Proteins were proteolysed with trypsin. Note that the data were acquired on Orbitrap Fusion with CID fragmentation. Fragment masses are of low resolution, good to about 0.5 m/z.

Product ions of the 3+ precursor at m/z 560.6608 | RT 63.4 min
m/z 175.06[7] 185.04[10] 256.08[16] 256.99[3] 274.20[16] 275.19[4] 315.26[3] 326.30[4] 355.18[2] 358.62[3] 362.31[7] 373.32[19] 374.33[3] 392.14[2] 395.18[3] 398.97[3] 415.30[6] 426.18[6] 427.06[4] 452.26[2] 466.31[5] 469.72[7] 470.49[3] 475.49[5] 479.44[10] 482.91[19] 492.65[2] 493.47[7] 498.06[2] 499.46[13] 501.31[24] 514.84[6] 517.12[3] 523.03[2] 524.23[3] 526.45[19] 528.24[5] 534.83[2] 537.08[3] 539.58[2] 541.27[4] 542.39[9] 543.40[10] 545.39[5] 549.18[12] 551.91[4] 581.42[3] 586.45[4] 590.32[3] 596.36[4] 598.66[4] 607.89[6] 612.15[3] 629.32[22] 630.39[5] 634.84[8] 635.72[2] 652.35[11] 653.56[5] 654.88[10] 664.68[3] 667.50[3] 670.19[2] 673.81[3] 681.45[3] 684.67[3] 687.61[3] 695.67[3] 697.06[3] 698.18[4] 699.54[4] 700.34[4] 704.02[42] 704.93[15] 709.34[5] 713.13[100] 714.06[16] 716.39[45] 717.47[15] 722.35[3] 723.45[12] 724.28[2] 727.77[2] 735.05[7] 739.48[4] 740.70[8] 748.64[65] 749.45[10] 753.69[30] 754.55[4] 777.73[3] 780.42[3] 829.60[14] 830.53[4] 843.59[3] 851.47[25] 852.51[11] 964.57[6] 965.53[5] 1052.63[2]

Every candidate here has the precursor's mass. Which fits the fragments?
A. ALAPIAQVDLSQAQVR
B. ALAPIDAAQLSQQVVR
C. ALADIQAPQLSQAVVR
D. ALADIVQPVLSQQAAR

The answer is B.

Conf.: 0.99
Peak annotations: y1+ 175.06, b2+ 185.04, b3+ 256.08, y2+ 274.20, y3+ 373.32, y3+ isotope 374.33, b5+ 466.31, y8++ 479.44, b10++ 482.91, y4+ 501.31, y9++ 514.84, b11++ 526.45, y11++ 607.89, y5+ 629.32, y5+ isotope 630.39, b7+ 652.35, b14++ 704.02, y13++ 713.13, y6+ 716.39, y6+ isotope 717.47, b8+ 723.45, b8+ isotope 724.28, y14++ 748.64, b15++ 753.69, y7+ 829.60, y7+ isotope 830.53, b9+ 851.47, b9+ isotope 852.51, b10+ 964.57